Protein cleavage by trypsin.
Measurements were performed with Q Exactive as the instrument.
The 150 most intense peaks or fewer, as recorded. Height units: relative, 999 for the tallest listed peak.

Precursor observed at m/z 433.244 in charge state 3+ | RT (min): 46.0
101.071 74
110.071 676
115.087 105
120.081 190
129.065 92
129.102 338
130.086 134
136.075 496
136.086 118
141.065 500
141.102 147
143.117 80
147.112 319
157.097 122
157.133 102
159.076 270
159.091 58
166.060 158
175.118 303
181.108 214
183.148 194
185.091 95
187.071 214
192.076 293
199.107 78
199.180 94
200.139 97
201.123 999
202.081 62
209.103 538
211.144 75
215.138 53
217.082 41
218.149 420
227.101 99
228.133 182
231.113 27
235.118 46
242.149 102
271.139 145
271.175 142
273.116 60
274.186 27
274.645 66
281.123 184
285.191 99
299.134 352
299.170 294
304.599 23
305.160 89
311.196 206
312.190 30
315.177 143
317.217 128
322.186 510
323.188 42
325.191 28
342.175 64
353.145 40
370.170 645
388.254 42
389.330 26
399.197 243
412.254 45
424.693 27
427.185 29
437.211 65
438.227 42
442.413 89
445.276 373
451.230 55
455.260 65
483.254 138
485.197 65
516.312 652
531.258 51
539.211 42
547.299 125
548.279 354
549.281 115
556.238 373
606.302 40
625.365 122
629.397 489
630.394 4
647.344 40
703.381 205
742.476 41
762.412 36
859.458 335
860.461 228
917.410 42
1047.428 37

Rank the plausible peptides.
1. ADPSNAIIAGAVAK, probable

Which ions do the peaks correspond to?
147.112: y1 +K, 218.149: y2 +A, 317.217: y3 +V, 388.254: y4 +A, 445.276: y5 +G, 516.312: y6 +A, 629.397: y7 +I, 742.476: y8 +I, 187.071: b2 +AD, 485.197: b5 +PSN, 556.238: b6 +A, 129.102: y1-H2O, 130.086: y1-NH3, 200.139: y2-H2O, 201.123: y2-NH3, 353.145: b4-H2O, 539.211: b6-NH3, 159.076: a2, 228.133: internal GAV, 242.149: internal IAG, 273.116: internal SNA, 281.123: internal PSN-H2O, 299.134: internal PSN, 299.170: internal NAI, 370.170: internal PSNA, 412.254: internal NAII, 483.254: internal PSNAI
Another precursor seems to contribute: DIAHPITPEFR (3+, m/z 432.56): 175.118: y1, 322.186: y2, 437.211: b4, 451.230: y3, 548.279: y4, 762.412: y6